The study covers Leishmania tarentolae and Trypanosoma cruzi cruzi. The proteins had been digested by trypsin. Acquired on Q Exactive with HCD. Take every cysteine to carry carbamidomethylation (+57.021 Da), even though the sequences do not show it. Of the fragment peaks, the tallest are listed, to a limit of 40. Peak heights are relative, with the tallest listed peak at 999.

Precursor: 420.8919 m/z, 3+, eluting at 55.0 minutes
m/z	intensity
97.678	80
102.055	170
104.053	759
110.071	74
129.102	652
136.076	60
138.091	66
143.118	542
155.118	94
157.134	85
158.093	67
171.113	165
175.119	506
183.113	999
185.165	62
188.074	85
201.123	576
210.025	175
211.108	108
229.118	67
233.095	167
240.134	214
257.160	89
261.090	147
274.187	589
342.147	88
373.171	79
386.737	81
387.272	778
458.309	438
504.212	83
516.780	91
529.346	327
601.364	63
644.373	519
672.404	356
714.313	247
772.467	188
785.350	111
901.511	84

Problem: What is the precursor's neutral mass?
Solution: Mass (neutral) 1259.654 Da, computed as (m/z − 1.00728) × 3.

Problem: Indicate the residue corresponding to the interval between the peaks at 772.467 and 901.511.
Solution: Difference 129.044, in line with glutamate (E) (residue mass 129.043).

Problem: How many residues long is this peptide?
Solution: Peptide length = 11 residues.

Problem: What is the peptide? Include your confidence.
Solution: EVMEKDAALVR, probability 99%

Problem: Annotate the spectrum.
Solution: y3+ at 387.272, M immonium at 104.053, y2+ at 274.187, a2+ at 201.123, y6+ at 644.373, y1+ at 175.119, y4+ at 458.309, y5+ at 529.346, b6-H2O+ at 714.313, y7+ at 772.467, a1+ at 102.055, int(ME-CO) at 233.095, int(ME) at 261.090, b7-H2O+ at 785.350, b2-H2O+ at 211.108, y9++ at 516.780, y2-NH3+ at 257.160, b3-H2O+ at 342.147, y8+ at 901.511, int(MEKD) at 504.212, y7++ at 386.737, int(EKD) at 373.171, b2+ at 229.118, y1-NH3+ at 158.093

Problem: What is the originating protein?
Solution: Pentacotripeptide-repeat region of PRORP domain-containing protein (LtaPh_2904451, A0A640KL19, Leishmania tarentolae), residues 523 to 533.

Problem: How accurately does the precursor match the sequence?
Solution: The calculated m/z is 420.8921, so the error is -0.4 ppm.